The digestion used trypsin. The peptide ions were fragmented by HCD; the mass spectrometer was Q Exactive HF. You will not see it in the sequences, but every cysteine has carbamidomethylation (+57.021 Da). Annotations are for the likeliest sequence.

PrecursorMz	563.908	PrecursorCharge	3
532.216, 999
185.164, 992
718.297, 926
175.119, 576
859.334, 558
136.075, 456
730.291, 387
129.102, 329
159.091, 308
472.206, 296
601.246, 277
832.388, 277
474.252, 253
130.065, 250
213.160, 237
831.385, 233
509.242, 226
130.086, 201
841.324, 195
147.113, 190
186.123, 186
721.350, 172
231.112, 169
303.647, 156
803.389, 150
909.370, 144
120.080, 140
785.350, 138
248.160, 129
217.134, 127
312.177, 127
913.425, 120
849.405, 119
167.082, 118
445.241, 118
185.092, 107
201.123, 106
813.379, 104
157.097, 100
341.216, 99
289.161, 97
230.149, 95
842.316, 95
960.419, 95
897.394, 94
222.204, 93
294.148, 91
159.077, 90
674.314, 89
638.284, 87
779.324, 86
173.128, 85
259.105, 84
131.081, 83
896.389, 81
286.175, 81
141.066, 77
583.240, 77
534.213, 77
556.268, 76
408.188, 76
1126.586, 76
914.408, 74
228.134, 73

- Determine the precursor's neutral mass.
  1688.702 Da, obtained as 3 × (m/z − 1.00728).

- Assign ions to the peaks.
  y1 175.119
y2 312.177
y3 472.206
y4 601.246
y5 730.291
y6 859.334
b4 532.216
b5 718.297
b6 831.385
b7 960.419
y4-H2O 583.240
y6-H2O 841.324
y6-NH3 842.316
a6 803.389
Imm-W 159.091

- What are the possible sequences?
  1. MREDWIEEECHR (secure)